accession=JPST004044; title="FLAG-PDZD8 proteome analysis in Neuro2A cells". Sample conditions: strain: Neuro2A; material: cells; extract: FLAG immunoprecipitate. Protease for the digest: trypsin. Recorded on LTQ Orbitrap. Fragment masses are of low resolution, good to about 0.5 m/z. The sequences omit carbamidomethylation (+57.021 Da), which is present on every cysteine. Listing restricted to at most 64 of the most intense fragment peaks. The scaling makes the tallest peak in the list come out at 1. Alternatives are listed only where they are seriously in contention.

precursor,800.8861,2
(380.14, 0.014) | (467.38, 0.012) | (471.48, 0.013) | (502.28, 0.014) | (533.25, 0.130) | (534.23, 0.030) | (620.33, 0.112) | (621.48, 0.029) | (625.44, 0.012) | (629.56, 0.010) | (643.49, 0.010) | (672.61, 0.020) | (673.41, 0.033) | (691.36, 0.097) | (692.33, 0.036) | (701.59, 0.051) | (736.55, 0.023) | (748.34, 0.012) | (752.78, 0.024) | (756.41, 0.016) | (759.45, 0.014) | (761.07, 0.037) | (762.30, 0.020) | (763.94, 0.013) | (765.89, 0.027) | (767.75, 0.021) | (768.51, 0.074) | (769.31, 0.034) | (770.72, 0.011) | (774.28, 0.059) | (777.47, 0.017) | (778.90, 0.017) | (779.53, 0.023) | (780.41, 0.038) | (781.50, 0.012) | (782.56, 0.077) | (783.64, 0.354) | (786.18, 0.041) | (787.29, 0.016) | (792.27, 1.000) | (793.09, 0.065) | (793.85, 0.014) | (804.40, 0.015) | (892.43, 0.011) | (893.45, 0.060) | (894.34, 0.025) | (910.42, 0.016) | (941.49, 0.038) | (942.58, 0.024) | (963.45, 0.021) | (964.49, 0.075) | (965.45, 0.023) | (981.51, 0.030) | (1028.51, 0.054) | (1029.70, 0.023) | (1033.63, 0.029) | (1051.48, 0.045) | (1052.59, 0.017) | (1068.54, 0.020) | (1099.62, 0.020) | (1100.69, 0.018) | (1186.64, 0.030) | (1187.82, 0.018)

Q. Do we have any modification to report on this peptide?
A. No, nothing to report.

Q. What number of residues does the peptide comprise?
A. The peptide is 17 residues long.

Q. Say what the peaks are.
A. 533.25 is y5; 620.33 is y6; 691.36 is y7; 941.49 is y9; 1028.51 is y10; 1099.62 is y11; 1186.64 is y12; 981.51 is b11; 1068.54 is b12; 780.41 is b9-17; 893.45 is b10-17; 963.45 is b11-18; 964.49 is b11-17; 1051.48 is b12-17; 792.27 is prec-18^2; 534.23 is y5 13C; 621.48 is y6 13C; 692.33 is y7 13C; 781.50 is b9-17 13C; 894.34 is b10-17 13C; 942.58 is y9 13C; 965.45 is b11-17 13C; 1029.70 is y10 13C; 1052.59 is b12-17 13C; 1187.82 is y12 13C

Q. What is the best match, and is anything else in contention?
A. QAGSASASHLASPSSSR (0.99)

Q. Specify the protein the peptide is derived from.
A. ORC ubiquitin ligase 1 (Obi1, Q8K2Y0), residues 301 to 317.